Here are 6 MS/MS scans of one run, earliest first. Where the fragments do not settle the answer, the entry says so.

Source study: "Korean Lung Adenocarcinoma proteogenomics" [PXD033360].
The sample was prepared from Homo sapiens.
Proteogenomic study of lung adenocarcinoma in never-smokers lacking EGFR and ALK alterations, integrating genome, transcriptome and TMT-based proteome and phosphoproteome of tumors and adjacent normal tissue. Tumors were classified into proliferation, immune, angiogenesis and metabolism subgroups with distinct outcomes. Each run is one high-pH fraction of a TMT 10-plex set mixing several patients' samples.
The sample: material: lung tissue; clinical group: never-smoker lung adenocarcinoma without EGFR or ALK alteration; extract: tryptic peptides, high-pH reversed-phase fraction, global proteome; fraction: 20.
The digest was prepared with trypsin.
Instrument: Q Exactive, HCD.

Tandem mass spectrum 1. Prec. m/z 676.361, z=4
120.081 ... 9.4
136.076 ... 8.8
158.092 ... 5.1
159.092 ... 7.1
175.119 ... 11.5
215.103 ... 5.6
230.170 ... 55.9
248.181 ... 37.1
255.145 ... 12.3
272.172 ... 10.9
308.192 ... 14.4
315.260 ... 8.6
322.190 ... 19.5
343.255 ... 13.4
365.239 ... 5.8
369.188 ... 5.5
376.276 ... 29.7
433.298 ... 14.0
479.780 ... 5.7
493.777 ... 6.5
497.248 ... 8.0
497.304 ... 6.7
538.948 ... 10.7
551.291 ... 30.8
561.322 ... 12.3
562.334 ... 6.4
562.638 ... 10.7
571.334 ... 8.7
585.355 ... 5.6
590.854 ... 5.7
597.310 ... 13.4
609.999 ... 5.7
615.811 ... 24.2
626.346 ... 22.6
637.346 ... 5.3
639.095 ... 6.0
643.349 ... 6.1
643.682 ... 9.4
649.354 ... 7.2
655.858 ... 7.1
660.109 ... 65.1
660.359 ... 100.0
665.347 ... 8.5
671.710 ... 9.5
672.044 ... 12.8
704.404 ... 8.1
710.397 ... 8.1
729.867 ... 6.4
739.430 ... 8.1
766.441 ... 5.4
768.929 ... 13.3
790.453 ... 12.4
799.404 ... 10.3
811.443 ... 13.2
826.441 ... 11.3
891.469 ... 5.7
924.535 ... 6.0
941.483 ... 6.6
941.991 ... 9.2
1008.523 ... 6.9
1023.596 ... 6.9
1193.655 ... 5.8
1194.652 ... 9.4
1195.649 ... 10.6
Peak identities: y1-NH3 at 158.092, y1 at 175.119, intact tag at 230.170, y2-NH3 at 255.145, y2 at 272.172, b4 2+ at 322.190, y3-NH3 at 369.188, b7 2+ at 493.777, y4-NH3 at 497.248, b3-NH3 at 497.304, b12 3+ at 538.948, b8 2+ at 551.291, y5-CH4SO at 597.310, b9 2+ at 615.811, b4-NH3 at 626.346, b15 3+ at 643.349, b15 3+ 13C at 643.682, p-CH4SO 4+ at 660.109, p-CH4SO 4+ 13C at 660.359, b10 2+ at 665.347, y6-CH4SO at 710.397, b11 2+ at 729.867, b5-NH3 at 739.430, b12-NH3 2+ at 799.404, y7-CH4SO at 811.443, y9-CH4SO at 1023.596
Peptide: [TMT6plex]-RAGELTEDEVERVITIM[Oxidation]QNPR selected as M+1, probability 99%

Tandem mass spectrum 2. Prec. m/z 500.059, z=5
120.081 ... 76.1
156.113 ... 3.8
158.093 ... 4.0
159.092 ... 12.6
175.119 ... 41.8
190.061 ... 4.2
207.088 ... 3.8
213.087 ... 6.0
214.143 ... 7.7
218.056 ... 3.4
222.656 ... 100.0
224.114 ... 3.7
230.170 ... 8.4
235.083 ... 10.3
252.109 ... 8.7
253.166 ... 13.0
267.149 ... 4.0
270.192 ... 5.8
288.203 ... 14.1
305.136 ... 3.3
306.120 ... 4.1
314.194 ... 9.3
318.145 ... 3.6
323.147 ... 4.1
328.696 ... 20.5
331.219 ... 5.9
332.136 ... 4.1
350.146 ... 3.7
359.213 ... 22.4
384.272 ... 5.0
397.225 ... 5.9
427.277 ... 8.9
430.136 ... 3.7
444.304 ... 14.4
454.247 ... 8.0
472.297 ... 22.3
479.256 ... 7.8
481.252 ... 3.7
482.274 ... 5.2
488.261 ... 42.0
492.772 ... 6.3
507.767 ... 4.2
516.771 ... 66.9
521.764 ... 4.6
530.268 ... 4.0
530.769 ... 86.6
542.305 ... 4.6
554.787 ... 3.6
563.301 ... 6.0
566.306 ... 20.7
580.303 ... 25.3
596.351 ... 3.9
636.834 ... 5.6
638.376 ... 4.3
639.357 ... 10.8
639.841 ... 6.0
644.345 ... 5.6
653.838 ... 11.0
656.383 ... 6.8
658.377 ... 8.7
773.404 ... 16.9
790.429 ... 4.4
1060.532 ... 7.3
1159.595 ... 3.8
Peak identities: immonium F at 120.081, y1-NH3 at 158.093, immonium W at 159.092, y1 at 175.119, int. PD at 213.087, y3-NH3 2+ at 214.143, y3 2+ at 222.656, int. NH-CO at 224.114, intact tag at 230.170, int. NH at 252.109, int. LR at 270.192, y2-NH3 at 314.194, int. ANH at 323.147, y5 2+ at 328.696, y2 at 331.219, int. HPD at 350.146, b1 at 359.213, y6 2+ at 397.225, y3-NH3 at 427.277, y3 at 444.304, y7 2+ at 454.247, b2 at 472.297, y8-NH3 2+ at 481.252, int. PDLR at 482.274, y4-NH3 at 542.305, y9-NH3 2+ at 554.787, y9 2+ at 563.301, y10 2+ at 636.834, y5-H2O at 638.376, y5-NH3 at 639.357, y5 at 656.383, b3 at 658.377, b4 at 773.404, b7-CH4SO at 1060.532, b8-CH4SO at 1159.595
Peptide: [TMT6plex]-EIWDM[Oxidation]FGVFFANHPDLRR selected as M+1, probability 99%

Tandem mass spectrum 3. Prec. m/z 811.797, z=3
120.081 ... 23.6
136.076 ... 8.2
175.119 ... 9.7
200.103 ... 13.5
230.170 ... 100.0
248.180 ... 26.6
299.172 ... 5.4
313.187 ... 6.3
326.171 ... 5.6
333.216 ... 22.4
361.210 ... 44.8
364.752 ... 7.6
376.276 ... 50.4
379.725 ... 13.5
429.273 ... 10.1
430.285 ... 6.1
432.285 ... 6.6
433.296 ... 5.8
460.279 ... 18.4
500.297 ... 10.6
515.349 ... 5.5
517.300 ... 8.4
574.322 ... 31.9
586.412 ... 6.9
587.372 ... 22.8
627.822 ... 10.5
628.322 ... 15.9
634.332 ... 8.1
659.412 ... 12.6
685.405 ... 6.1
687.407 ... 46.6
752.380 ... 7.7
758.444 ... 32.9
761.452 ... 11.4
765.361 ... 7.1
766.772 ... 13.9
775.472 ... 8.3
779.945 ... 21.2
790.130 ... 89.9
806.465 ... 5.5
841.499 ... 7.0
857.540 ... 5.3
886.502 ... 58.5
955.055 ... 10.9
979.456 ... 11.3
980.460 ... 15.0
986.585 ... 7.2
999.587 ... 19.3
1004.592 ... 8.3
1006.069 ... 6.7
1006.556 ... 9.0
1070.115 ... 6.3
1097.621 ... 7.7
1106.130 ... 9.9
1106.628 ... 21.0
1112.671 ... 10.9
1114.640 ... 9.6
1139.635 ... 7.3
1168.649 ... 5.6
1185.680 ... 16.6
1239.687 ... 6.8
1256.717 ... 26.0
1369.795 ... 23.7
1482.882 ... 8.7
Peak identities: intact tag at 230.170, int. GGIA at 299.172, int. IAQ at 313.187, a1 at 333.216, b1 at 361.210, y1 at 376.276, a2 at 432.285, b2 at 460.279, y2-NH3 at 515.349, b3 at 517.300, b4 at 574.322, a5 at 659.412, b5 at 687.407, b6 at 758.444, y4-NH3 at 775.472, p-CH4SO 3+ at 790.130, y5-CH4SO at 857.540, b7 at 886.502, y6-CH4SO at 986.585, b8 at 999.587, b9 at 1112.671, y7-CH4SO at 1114.640, y8-CH4SO at 1185.680, y9-CH4SO at 1256.717, y10-CH4SO at 1369.795, y11-CH4SO at 1482.882
Peptide: [TMT6plex]-MVGGIAQIIAAQEEM[Oxidation]LRK[TMT6plex] selected as M+1, probability 99%

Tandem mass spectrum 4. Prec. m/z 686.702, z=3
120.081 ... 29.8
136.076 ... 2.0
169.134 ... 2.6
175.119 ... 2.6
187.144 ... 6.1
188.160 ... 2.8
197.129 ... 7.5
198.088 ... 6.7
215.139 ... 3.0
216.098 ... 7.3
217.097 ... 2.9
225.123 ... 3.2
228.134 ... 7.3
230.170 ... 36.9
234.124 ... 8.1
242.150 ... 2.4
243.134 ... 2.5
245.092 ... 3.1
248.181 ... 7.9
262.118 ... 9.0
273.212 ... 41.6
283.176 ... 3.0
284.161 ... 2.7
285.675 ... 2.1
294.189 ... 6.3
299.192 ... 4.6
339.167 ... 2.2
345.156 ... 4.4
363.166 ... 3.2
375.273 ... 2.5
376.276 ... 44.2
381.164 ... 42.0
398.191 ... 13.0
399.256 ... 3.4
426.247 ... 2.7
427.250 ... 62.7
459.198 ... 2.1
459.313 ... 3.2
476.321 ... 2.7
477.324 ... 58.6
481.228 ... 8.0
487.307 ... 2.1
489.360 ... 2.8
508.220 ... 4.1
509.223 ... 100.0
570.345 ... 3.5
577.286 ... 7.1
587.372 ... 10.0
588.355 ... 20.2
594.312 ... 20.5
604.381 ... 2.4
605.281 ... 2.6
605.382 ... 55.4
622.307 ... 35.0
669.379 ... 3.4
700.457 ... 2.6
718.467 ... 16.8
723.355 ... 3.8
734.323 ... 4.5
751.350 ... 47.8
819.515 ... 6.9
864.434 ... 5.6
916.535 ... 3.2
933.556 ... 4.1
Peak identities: immonium F at 120.081, int. TL-CO at 187.144, int. TL-H2O at 197.129, int. NT-H2O at 198.088, int. TL at 215.139, int. NT at 216.098, int. LE-H2O at 225.123, int. IN at 228.134, intact tag at 230.170, int. NF-CO at 234.124, int. QL at 242.150, int. LE at 243.134, int. NF at 262.118, y3-H2O 2+ at 294.189, int. FNT-H2O at 345.156, int. FNT at 363.166, y1 at 376.276, b1 at 381.164, y2-H2O at 459.313, y2 at 477.324, a2 at 481.228, b2 at 509.223, y3-H2O at 587.372, y3-NH3 at 588.355, a3 at 594.312, b3-NH3 at 605.281, y3 at 605.382, b3 at 622.307, y4-H2O at 700.457, y4 at 718.467, a4 at 723.355, b4-NH3 at 734.323, b4 at 751.350, y5 at 819.515, b5 at 864.434, y6-NH3 at 916.535, y6 at 933.556
Peptide: [TMT6plex]-C[Trioxidation]QLEINFNTLQTK[TMT6plex], probability 90%

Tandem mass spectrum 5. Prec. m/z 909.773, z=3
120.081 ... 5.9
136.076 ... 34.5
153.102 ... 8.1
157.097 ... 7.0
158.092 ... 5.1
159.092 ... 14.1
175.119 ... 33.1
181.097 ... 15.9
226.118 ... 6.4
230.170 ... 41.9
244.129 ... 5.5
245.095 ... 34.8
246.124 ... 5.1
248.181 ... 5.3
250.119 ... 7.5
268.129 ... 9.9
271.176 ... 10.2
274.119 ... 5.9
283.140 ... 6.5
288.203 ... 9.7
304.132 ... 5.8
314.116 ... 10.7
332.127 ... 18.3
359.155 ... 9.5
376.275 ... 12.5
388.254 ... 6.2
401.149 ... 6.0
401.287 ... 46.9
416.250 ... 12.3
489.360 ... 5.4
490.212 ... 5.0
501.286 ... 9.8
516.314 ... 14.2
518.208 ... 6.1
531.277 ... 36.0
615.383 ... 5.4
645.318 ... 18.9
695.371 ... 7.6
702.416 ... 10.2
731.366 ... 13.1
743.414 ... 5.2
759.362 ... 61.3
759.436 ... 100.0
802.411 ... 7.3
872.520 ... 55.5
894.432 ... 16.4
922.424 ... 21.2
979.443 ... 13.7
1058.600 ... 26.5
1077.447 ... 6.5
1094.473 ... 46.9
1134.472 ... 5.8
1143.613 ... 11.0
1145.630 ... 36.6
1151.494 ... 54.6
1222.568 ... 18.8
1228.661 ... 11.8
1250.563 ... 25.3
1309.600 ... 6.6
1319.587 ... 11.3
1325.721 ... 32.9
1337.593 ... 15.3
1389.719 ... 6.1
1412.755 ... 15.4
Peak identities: immonium Y at 136.076, int. GV at 157.097, y1-NH3 at 158.092, immonium W at 159.092, y1 at 175.119, int. GVS-H2O at 226.118, intact tag at 230.170, int. GVS at 244.129, int. PM[Oxidation] at 245.095, int. SW-CO at 246.124, y2-NH3 at 271.176, int. SW at 274.119, y2 at 288.203, int. SPM[Oxidation]-H2O at 314.116, int. SPM[Oxidation] at 332.127, int. DGVS at 359.155, a1 at 388.254, y3 at 401.287, b1 at 416.250, y4 at 516.314, int. PM[Oxidation]SW at 518.208, b2 at 531.277, y5 at 615.383, b3 at 645.318, y6 at 702.416, a4 at 731.366, b4 at 759.362, y7 at 759.436, y8 at 872.520, y17-NH3 2+ at 894.432, b5 at 922.424, b6 at 979.443, y9 at 1058.600, b7-NH3 at 1077.447, b7 at 1094.473, b8-NH3 at 1134.472, y10 at 1145.630, b8 at 1151.494, a9 at 1222.568, y11-CH4SO at 1228.661, b9 at 1250.563, a10 at 1309.600, b10-H2O at 1319.587, y12-CH4SO at 1325.721, b10 at 1337.593, y12 at 1389.719, y13-CH4SO at 1412.755
Peptide: [TMT6plex]-WDNNYGDGVSPM[Oxidation]SWIGSVDILR selected as M+1, probability 75%; else [TMT6plex]-WDNNYGDGVSP[Oxidation]MSWIGSVDILR selected as M+1, probability 25%
Positional isomers that this scan does not fully resolve.

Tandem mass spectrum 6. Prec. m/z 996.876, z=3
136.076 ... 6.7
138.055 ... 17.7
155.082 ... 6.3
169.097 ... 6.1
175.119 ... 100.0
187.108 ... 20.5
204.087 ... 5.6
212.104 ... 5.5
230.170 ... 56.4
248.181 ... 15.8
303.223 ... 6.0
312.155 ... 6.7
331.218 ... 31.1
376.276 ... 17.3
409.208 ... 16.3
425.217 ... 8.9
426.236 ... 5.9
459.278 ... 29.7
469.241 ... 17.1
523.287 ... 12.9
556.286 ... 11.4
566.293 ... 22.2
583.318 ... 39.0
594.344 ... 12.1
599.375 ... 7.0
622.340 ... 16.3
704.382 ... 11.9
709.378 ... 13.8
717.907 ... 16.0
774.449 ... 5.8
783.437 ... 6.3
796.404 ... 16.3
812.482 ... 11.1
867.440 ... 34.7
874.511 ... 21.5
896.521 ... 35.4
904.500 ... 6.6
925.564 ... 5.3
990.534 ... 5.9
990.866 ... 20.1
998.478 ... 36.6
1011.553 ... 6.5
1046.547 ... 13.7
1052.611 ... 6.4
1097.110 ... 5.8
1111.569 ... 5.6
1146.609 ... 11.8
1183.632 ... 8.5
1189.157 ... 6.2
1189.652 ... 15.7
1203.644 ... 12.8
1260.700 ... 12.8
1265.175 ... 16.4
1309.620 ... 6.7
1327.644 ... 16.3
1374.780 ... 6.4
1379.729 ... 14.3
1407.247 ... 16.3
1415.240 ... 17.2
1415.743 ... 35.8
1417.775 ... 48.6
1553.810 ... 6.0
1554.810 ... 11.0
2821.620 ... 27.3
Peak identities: immonium Y at 136.076, int. PG at 155.082, y1 at 175.119, intact tag at 230.170, a1 at 303.223, int. PVD at 312.155, b1 at 331.218, int. PPVD at 409.208, b2 at 459.278, y4-NH3 at 469.241, y5-NH3 at 566.293, y5 at 583.318, a3 at 594.344, b3 at 622.340, b4 at 709.378, y13 2+ at 717.907, y14 2+ at 774.449, y7 at 783.437, b5 at 796.404, b6 at 867.440, y16 2+ at 874.511, y8 at 896.521, p-H2O 3+ at 990.534, p-NH3 3+ at 990.866, b7 at 998.478, y9 at 1011.553, b17 2+ at 1046.547, b8 at 1111.569, b19 2+ at 1146.609, y22 2+ at 1183.632, y23 2+ at 1265.175, b10-H2O at 1309.620, b10 at 1327.644, b24 2+ at 1407.247, y13-NH3 at 1417.775, b12 at 1553.810, b12 13C at 1554.810
Peptide: [TMT6plex]-TQYSSAMLESLLPGIRDLSLPPVDR selected as M+1, probability 99%